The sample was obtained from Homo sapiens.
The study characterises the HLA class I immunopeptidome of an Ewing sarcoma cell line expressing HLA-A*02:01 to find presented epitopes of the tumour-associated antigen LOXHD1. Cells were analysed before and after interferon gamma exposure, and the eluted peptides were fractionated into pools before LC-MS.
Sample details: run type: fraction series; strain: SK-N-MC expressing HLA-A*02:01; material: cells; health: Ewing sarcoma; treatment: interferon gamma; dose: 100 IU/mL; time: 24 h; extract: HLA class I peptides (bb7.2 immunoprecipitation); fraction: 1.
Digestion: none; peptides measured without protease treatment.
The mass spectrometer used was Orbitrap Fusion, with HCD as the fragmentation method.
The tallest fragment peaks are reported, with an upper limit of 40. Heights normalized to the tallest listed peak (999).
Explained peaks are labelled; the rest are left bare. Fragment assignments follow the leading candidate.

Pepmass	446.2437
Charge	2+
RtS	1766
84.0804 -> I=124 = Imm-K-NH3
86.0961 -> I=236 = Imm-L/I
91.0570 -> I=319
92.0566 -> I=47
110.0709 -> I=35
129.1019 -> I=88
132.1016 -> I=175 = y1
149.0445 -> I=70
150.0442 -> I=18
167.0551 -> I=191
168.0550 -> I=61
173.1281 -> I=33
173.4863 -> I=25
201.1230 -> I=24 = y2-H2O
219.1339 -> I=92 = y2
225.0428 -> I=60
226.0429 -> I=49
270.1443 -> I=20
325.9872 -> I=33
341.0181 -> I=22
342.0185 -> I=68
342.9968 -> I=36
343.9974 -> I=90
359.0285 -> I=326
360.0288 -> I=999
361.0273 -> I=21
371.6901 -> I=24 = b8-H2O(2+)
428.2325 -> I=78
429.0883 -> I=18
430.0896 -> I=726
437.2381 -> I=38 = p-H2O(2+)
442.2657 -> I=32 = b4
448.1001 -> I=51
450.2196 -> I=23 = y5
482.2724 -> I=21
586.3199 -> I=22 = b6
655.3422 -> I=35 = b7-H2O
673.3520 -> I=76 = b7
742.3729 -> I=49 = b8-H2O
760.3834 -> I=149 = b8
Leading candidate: KLAESGSSL (prob. 0.98)
Chemical formula: C37H66N10O15
Monoisotopic mass: 890.4709 Da
Mass error: +2.2 ppm
Protein: FAD synthase (FLAD1, Q8NFF5)
Observed mass: 890.473 Da